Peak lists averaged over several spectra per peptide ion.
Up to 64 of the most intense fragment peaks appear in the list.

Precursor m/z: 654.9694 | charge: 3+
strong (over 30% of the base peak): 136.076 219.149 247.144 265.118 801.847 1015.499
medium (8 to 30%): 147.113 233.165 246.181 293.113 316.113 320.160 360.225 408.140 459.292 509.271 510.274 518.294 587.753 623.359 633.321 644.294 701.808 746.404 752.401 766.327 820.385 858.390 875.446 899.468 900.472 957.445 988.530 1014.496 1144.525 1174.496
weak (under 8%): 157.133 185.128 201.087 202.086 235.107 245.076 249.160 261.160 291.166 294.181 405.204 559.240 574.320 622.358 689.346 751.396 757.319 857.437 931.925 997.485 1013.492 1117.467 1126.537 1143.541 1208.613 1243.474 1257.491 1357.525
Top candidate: VFIAEDLGC(+58.01)HMDDVNVK
Probability: 99%
PTMs: carboxymethylation on C9
Calculated mass: 1961.8863 Da
Organism: Escherichia coli
Order not fixed by the main ion series: V1-F2, A4-C9, V14-N15
Peak labels: 147.113 y1 +K, 246.181 y2 +V, 459.292 y4 +VN, 574.320 y5 +D, 689.346 y6 +D, 820.385 y7 +M, 957.445 y8 +H, 247.144 b2 +VF, 360.225 b3 +I, 219.149 a2, 316.113 internal AED

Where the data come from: Material from Escherichia coli was analysed. Fragmentation was carried out by HCD.